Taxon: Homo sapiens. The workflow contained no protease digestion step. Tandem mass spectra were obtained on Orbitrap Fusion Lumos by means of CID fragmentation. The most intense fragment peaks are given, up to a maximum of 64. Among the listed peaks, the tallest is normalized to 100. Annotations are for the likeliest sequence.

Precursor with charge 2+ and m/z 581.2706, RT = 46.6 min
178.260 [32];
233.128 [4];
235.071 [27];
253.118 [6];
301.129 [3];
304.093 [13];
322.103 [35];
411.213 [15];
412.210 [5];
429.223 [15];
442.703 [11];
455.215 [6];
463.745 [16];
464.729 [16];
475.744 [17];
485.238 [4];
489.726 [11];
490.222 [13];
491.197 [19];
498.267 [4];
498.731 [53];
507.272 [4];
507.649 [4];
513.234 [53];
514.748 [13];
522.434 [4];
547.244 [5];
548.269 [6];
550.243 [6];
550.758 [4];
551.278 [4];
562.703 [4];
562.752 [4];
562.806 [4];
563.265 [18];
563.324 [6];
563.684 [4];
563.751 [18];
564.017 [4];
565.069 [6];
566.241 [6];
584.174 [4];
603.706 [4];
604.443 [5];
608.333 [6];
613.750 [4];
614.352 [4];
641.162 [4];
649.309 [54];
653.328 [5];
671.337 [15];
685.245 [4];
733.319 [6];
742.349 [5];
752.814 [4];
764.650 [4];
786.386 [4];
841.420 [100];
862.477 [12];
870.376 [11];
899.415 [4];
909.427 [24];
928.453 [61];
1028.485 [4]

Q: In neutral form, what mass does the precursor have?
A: Mass (neutral) 1160.527 Da, computed as (m/z − 1.00728) × 2.

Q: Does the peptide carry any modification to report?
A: No reportable modification.

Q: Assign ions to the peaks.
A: y(2) (253.12), b(3)-H2O (411.21), b(3) (429.22), b(7)++ (455.22), b(8)-H2O++ (489.73), b(8)-NH3++ (490.22), b(8)++ (498.73), y(4) (513.23), b(5) (649.31), y(6) (733.32), y(7) (870.38), b(7) (909.43)

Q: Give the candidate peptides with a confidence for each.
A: KYHGYPYSF, 0.99